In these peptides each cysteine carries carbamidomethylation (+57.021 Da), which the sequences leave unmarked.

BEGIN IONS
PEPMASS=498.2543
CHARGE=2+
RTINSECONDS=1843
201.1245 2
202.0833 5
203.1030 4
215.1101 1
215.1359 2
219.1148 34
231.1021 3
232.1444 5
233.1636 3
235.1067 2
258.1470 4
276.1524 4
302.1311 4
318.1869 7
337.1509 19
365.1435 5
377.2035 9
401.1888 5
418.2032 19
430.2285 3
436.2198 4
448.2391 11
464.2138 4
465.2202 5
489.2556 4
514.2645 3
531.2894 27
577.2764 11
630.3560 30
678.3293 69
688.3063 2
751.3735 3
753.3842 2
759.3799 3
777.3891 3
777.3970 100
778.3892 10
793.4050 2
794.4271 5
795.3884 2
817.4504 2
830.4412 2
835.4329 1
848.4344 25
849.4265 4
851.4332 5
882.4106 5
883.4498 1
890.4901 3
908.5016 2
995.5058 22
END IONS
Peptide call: FAVTEATEK
Match probability: 99%
Formula: C44H70N10O16
Precursor mass error: -3.1 ppm
Intensity explained: 60%
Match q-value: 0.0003
Observed mass: 994.494 Da
Order not fixed by the main ion series: E8-K9
Peak identities:
int VT 201.12
b2 219.11
y2-H2O 258.15
y2 276.15
b3 318.19
y3 377.20
y4-H2O 430.23
y4 448.24
precursor-H2O^2 489.26
y5 577.28
y6 678.33
y7-H2O 759.38
y7 777.40
y8 848.43
precursor 995.51

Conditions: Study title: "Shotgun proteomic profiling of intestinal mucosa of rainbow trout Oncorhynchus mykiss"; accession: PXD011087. The sample comes from Oncorhynchus mykiss. The sample: material: posterior intestinal mucosa; treatment: Yersinia ruckeri biotype 2 (A7959-11) bath exposure; time: 3 days post exposure; extract: FASP tryptic digest. The peptides result from digestion with trypsin. Instrument = TripleTOF 5600.